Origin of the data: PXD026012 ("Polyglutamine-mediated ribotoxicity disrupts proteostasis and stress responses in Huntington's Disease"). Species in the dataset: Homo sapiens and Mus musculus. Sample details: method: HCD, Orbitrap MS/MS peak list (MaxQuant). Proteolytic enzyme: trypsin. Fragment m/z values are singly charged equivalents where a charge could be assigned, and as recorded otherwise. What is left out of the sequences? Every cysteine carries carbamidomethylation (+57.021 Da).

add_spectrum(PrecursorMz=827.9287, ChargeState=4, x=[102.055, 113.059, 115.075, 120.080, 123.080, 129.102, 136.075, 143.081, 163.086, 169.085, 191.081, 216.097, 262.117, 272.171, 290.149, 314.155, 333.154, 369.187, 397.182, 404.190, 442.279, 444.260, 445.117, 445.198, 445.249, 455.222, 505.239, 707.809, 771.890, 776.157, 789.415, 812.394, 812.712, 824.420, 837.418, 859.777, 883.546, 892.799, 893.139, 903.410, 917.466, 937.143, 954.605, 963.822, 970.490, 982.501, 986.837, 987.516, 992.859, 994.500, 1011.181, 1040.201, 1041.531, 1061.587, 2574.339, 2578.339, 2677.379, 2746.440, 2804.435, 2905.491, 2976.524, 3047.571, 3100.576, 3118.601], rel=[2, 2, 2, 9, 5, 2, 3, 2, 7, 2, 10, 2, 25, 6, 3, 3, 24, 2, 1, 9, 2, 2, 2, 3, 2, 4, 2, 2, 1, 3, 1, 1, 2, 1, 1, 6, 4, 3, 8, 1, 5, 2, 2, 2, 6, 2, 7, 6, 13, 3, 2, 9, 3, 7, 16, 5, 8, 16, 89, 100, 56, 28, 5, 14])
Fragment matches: 272.171 y2 +PR, 789.415 y13²⁺, 892.799 y24³⁺, 2804.435 y26 +GA, 2905.491 y27 +T, 2976.524 y28 +A, 3047.571 y29 +A, 3118.601 y30 +A, 1040.201 y30³⁺, 191.081 b1 +(carb)-F, 262.117 b2 +A, 333.154 b3 +A, 404.190 b4 +A, 505.239 b5 +T, 3100.576 y30-H2O, 163.086 a1, 143.081 int. AA, 216.097 int. TN, 290.149 int. AAF, 102.055 imm(E), 120.080 imm(F), 893.139 y24³⁺+i
Likeliest peptide: (carb)-FAAATGATPIAGRFTPGTFTNQIQAAFREPR
Confidence: low
Observed mass: 3307.686 Da